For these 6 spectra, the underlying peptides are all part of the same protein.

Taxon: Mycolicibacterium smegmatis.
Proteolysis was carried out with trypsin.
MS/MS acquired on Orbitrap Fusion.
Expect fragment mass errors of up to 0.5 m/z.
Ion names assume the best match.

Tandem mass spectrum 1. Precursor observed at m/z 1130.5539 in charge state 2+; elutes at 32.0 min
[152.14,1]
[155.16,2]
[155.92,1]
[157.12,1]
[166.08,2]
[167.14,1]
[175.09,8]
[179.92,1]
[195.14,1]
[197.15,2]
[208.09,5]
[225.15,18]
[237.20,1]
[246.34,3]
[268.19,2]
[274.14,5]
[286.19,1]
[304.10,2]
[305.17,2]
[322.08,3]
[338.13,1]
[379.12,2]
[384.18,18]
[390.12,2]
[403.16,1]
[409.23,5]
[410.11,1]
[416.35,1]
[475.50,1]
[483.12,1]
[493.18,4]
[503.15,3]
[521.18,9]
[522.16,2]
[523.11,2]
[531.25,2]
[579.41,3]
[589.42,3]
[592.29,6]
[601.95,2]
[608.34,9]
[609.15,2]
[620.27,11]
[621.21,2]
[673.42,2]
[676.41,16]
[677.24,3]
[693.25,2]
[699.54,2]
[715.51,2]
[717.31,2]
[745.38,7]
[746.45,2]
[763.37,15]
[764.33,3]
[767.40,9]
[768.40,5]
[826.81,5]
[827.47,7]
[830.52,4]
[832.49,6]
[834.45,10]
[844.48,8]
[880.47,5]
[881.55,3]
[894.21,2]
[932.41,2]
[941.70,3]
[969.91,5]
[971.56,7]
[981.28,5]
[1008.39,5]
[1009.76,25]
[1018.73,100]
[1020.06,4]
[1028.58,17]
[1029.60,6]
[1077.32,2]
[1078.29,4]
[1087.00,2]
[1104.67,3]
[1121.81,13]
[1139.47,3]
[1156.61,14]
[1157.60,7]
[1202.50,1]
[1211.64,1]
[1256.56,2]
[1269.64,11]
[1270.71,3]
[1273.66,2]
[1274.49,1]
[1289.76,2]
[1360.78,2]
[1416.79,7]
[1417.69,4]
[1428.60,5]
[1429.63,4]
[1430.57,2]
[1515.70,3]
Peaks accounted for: y1 at 175.09; b2-NH3 at 208.09; b2 at 225.15; y2 at 246.34; b3-H2O at 304.10; b3 at 322.08; y3 at 409.23; y3 isotope at 410.11; b6 at 493.18; y5 at 579.41; b7 at 608.34; b7 isotope at 609.15; y6 at 676.41; y6 isotope at 677.24; a8 at 717.31; b8 at 745.38; y7 at 763.37; y7 isotope at 764.33; y8 at 834.45; b9 at 844.48; y18++ at 941.70; y9 at 971.56; y20-H2O++ at 1009.76; y20++ at 1018.73; y10 at 1028.58; y10 isotope at 1029.60; y21++ at 1087.00; b11 at 1104.67; precursor-H2O++ at 1121.81; y11 at 1156.61; y11 isotope at 1157.60; y12 at 1269.64; y12 isotope at 1270.71; y13 at 1416.79; y13 isotope at 1417.69
Candidate: SHPGGGDHVFIQGHASPGIYAR
ID confidence: confident, 99%

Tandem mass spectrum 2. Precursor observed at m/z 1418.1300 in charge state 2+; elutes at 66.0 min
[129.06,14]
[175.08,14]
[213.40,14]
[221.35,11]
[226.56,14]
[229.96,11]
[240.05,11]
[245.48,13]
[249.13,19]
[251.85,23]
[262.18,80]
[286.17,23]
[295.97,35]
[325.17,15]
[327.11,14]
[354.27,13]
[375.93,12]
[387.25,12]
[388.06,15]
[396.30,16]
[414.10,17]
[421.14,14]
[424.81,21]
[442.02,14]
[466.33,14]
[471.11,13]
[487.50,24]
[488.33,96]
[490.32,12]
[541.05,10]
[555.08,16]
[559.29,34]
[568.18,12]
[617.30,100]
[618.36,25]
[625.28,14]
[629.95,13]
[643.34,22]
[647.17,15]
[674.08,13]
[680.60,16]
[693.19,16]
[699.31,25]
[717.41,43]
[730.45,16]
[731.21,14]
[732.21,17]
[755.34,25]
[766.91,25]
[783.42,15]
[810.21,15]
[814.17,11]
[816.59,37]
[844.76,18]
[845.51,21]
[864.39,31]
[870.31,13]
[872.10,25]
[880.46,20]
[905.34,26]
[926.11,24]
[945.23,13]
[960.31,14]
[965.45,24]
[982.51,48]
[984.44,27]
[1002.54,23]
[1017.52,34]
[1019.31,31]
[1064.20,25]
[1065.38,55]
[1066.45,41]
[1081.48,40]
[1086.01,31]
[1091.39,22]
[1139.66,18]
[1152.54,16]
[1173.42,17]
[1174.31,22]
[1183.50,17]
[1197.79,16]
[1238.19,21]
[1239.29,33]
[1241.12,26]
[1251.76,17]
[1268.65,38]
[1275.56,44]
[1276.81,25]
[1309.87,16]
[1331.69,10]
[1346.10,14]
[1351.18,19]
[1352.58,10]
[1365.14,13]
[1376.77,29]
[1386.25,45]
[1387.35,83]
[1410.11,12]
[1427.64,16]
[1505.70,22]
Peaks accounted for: y1 at 175.08; y2 at 262.18; b4-H2O at 396.30; y4 at 488.33; y5 at 617.30; y5 isotope at 618.36; b7-H2O at 699.31; b7 at 717.41; y6 at 732.21; b8 at 845.51; b9-NH3 at 965.45; b9 at 982.51; y9 at 1065.38; y9 isotope at 1066.45; b10 at 1081.48
Candidate: GIKDTSDQHVWAFLGDGEM[+15.9949]DEPESR
ID confidence: confident, 99%

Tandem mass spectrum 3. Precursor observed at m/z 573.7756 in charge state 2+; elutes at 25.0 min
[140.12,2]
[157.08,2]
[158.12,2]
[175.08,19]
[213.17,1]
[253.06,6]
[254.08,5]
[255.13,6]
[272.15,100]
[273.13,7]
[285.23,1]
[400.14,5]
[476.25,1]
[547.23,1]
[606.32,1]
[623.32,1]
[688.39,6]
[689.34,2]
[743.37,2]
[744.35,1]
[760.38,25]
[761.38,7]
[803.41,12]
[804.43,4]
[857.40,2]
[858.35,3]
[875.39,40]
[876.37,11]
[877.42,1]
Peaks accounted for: y1 at 175.08; b2 at 253.06; y2-NH3 at 255.13; y2 at 272.15; b3 at 400.14; b4 at 547.23; b6-NH3 at 743.37; b6-NH3 isotope at 744.35; b6 at 760.38; b6 isotope at 761.38; b7-H2O at 857.40; b7-NH3 at 858.35; b7 at 875.39; b7 isotope at 876.37
Candidate: DHFFGRDPR
ID confidence: confident, 99%

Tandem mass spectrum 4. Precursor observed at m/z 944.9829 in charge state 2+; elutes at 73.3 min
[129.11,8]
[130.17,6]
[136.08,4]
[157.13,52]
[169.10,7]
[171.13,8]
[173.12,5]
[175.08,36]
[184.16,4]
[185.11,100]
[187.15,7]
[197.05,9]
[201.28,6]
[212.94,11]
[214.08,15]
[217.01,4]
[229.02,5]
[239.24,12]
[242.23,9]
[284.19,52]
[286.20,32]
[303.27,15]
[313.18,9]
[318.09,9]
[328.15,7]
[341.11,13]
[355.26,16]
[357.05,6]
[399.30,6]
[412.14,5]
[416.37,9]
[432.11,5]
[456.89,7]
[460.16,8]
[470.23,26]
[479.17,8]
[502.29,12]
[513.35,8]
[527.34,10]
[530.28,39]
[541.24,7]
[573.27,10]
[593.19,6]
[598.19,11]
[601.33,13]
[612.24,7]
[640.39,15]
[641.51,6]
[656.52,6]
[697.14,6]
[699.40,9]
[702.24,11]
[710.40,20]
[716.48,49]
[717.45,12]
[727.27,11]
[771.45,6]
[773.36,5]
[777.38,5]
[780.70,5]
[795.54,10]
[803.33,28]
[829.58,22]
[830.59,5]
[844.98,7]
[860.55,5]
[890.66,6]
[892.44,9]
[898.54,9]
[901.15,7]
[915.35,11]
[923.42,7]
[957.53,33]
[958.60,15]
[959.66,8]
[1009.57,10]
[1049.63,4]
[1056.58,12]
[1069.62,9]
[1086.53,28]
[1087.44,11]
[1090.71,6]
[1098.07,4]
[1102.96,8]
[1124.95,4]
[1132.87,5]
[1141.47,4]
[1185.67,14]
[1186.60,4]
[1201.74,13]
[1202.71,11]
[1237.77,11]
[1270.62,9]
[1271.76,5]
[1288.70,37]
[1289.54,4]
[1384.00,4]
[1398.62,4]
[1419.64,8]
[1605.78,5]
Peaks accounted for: a2 at 157.13; y1 at 175.08; b2 at 185.11; b3 at 284.19; y2-NH3 at 286.20; y2 at 303.27; b4 at 355.26; y3-NH3 at 399.30; y3 at 416.37; b5 at 470.23; y4-NH3 at 513.35; y4 at 530.28; a6 at 573.27; b6 at 601.33; y5-NH3 at 699.40; y11++ at 710.40; y5 at 716.48; y5 isotope at 717.45; b8 at 803.33; y6 at 829.58; y6 isotope at 830.59; y7 at 958.60; y7 isotope at 959.66; y8-NH3 at 1069.62; y8 at 1086.53; y8 isotope at 1087.44; y9 at 1201.74; y9 isotope at 1202.71; y10-H2O at 1270.62; y10 at 1288.70; y10 isotope at 1289.54; y11 at 1419.64; y13 at 1605.78
Candidate: ALVADMSDQEIWNLKR
ID confidence: confident, 99%

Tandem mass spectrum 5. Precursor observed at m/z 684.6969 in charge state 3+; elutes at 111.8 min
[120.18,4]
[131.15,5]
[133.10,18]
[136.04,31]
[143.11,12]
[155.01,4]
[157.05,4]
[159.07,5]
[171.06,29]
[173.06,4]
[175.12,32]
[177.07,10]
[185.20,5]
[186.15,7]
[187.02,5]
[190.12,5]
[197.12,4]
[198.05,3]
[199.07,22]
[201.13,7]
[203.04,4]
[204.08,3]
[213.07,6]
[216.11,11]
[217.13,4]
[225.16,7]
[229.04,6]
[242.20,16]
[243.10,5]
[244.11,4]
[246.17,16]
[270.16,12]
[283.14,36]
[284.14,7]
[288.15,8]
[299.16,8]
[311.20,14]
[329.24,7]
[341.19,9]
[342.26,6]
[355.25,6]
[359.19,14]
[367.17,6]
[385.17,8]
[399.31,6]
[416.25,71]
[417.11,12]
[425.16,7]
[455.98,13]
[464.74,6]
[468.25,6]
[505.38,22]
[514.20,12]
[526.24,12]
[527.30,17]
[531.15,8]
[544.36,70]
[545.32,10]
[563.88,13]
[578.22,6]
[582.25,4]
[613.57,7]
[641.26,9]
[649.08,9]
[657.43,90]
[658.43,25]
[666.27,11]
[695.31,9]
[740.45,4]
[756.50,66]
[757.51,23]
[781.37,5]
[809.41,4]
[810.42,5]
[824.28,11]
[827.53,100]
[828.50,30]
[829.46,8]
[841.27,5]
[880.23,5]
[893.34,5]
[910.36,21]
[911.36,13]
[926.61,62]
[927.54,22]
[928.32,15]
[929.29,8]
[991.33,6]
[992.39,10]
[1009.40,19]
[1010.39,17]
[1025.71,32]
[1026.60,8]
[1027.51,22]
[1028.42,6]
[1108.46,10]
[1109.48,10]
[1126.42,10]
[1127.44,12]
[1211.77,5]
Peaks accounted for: imm F at 120.18; imm Y at 136.04; y1 at 175.12; y2 at 246.17; a2 at 283.14; b2 at 311.20; y6++ at 329.24; y3-H2O at 341.19; y3 at 359.19; y4-NH3 at 399.31; y4 at 416.25; y4 isotope at 417.11; b3 at 425.16; b9++ at 514.20; b4 at 526.24; y5-NH3 at 527.30; y5 at 544.36; y5 isotope at 545.32; b10++ at 563.88; b5 at 641.26; b12++ at 649.08; y6 at 657.43; y6 isotope at 658.43; b6-NH3 at 695.31; y7 at 756.50; y7 isotope at 757.51; b7-NH3 at 824.28; y8 at 827.53; y8 isotope at 828.50; b7 at 841.27; b8-H2O at 910.36; y9 at 926.61; y9 isotope at 927.54; b9-H2O at 1009.40; y10 at 1025.71; y10 isotope at 1026.60; b9 at 1027.51; b9 isotope at 1028.42; b10 at 1126.42; y12 at 1211.77
Candidate: YFNTDAESVVVAVLQGLAR
ID confidence: confident, 99%

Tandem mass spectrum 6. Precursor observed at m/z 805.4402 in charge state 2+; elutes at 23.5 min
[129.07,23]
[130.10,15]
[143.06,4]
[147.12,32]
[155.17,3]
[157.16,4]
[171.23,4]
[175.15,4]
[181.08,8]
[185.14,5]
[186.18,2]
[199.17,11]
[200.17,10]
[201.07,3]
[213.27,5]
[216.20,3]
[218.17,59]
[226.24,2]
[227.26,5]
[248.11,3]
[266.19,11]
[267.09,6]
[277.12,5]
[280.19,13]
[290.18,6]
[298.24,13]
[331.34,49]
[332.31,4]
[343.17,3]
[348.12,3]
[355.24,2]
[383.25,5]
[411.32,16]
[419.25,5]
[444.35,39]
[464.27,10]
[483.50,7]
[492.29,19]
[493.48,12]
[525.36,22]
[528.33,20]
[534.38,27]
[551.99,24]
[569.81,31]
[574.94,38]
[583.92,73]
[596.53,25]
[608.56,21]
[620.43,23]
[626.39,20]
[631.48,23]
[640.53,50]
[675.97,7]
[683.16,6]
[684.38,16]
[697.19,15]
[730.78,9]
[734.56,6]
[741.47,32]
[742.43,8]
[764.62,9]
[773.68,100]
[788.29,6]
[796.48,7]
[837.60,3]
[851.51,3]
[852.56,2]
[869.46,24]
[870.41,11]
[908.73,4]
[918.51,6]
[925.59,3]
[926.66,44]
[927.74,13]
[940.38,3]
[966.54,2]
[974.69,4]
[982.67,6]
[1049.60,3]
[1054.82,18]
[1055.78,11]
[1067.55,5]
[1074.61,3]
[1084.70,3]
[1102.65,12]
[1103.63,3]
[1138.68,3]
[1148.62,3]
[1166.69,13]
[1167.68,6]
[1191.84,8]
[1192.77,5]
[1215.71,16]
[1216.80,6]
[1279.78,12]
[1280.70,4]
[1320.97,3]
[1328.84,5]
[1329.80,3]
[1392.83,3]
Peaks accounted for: y1-H2O at 129.07; b2 at 143.06; y1 at 147.12; y2 at 218.17; b3 at 290.18; y3 at 331.34; b4 at 419.25; y4 at 444.35; y9++ at 464.27; a5 or y10++ at 528.33; b10++ at 534.38; b11++ at 583.92; y11++ at 596.53; y6-H2O at 626.39; b12++ at 640.53; b6 at 684.38; b13++ at 697.19; y13++ at 734.56; y7 at 741.47; y7 isotope at 742.43; precursor-H2O++ at 796.48; b8 or y8 at 869.46; y9-H2O at 908.73; y9 at 926.66; y9 isotope at 927.74; b9 at 966.54; b10-H2O at 1049.60; y10 at 1054.82; y10 isotope at 1055.78; b10 at 1067.55; b11-H2O at 1148.62; b11 at 1166.69; b11 isotope at 1167.68; y11 at 1191.84; y11 isotope at 1192.77; b12 at 1279.78; b12 isotope at 1280.70; y12 at 1320.97; b13 at 1392.83
Candidate: AAM[+15.9949]EHKGQPTVILAK
ID confidence: confident, 99%

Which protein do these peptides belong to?
Pyruvate dehydrogenase E1 component (aceE, A0R0B0).

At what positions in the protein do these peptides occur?
SHPGGGDHVFIQGHASPGIYAR (157-178), GIKDTSDQHVWAFLGDGEMDEPESR (245-269), DHFFGRDPR (365-373), ALVADMSDQEIWNLKR (376-391), AAMEHKGQPTVILAK (405-419), YFNTDAESVVVAVLQGLAR (877-895).

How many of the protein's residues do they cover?
Together they cover 106 out of 929 residues (11%).